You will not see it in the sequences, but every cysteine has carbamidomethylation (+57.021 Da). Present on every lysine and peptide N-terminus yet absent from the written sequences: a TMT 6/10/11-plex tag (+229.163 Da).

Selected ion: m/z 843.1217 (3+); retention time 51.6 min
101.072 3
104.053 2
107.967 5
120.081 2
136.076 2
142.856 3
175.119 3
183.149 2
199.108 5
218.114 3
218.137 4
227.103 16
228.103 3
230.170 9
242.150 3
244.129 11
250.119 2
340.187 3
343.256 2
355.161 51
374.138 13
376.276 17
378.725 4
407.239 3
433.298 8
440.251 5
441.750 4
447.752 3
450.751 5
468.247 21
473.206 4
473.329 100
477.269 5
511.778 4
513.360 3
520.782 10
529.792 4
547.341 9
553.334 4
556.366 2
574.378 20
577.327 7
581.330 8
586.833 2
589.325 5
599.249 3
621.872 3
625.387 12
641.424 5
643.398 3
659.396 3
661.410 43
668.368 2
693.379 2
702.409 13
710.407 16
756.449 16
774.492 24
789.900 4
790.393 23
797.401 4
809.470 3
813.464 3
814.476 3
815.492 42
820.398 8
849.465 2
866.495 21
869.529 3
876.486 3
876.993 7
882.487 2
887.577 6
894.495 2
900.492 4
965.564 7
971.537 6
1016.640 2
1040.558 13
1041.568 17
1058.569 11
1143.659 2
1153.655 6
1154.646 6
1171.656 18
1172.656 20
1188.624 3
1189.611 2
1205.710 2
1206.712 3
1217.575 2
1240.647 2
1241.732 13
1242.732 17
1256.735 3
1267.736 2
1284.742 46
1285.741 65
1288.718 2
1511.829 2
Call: DMIILPEM[+15.9949]VGSMVGVYNGK
How sure: near certain, 98%
Mods: oxidation on M8
Calculated monoisotopic mass: 2526.3302 Da
Precursor mass error: +5.2 ppm
Cleavages seen: 12 of 18
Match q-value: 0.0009
Protein match: Small ribosomal subunit protein uS19 (Rps15, P62845)
Organism: Rattus norvegicus
Neutral mass: 2526.343 Da
Residues the ladder does not order: D1-I3, P6-M8, G10-M12
Ion assignments:
imm. M 104.05
imm. Y 136.08
cleaved tag 230.17
y1 376.28
y2 433.30
y3 547.34
b3 589.33
y4-NH3 693.38
b4 702.41
y4 710.41
y5 809.47
b5 815.49
y6-NH3 849.47
y6 866.50
y7 965.56
b8 1188.62
y10 1240.65

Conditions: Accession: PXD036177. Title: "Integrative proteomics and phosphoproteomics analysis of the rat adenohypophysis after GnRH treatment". The specimen is from Rattus norvegicus. The study asks how gonadotropin-releasing hormone (GnRH) stimulation changes protein abundance and protein phosphorylation in the rat adenohypophysis, in relation to FSH synthesis and secretion. Male rats received a GnRH analog (gonadorelin) or served as negative controls, three pooled replicates per group. Samples were TMT-labelled, combined, fractionated by high-pH HPLC and analysed for the proteome and an IMAC-enriched phosphoproteome. The sample: material: adenohypophysis; multiplexed conditions: negative control and GnRH (gonadorelin) treated. Digestion protease: trypsin. Instrument: Q Exactive HF; fragmentation: HCD.